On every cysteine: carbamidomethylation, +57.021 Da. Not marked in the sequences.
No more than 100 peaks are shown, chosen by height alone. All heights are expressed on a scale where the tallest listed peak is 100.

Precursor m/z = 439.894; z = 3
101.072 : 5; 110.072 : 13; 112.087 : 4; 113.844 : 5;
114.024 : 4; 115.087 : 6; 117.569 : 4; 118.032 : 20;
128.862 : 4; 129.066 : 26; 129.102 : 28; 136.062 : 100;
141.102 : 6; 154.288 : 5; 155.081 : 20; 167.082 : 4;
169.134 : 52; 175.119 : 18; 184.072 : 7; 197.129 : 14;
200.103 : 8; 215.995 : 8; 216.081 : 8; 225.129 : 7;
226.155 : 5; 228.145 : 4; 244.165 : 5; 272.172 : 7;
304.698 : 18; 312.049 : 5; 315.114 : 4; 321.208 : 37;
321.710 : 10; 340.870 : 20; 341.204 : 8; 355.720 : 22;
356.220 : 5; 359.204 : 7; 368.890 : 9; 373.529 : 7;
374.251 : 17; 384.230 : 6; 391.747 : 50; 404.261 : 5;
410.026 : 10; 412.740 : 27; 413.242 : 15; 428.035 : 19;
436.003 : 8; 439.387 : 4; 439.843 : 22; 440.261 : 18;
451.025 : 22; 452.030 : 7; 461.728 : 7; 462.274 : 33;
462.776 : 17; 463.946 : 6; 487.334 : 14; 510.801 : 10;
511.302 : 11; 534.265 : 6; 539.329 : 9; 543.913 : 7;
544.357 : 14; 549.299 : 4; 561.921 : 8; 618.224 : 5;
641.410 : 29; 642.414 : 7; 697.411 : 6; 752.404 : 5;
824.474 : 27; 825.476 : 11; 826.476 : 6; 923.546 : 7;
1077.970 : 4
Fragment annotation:
101.072  a(2)
112.087  imm(R-NH3)
129.066  b(2)
175.119  y(1)
200.103  b(3)
321.208  y(6)²⁺
321.710  y(6)²⁺ M+1
355.720  y(7)-H3PO4²⁺
356.220  y(7)-H3PO4²⁺ M+1
373.529  y(11)³⁺
374.251  y(3)
384.230  y(8)-H3PO4²⁺
412.740  y(9)-H3PO4²⁺
413.242  y(9)-H3PO4²⁺ M+1
461.728  y(9)²⁺
462.274  y(10)-H3PO4²⁺
462.776  y(10)-H3PO4²⁺ M+1
487.334  y(4)
510.801  y(11)-H3PO4²⁺
511.302  y(11)-H3PO4²⁺ M+1
544.357  y(5)
641.410  y(6)
642.414  y(6) M+1
824.474  y(9)-H3PO4
825.476  y(9)-H3PO4 M+1
826.476  y(9)-H3PO4 M+2
923.546  y(10)-H3PO4
Best match: AGAPVGGS(ph)PGLAKR
Conf.: near certain
Modified residues: phosphorylation on S8 | Bond coverage: 8 of 13 | Source protein: Helicase SRCAP (SRCAP, Q6ZRS2) | Protein's organism: Homo sapiens | Order not fixed by the main ion series: A1-G2, P4-V5, G6-S8, A12-K13

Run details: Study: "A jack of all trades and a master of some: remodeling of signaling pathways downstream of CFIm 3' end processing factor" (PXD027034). The sample is from Homo sapiens. Recorded for this sample: material: cultured cells (cell line). The instrument was Q Exactive HF.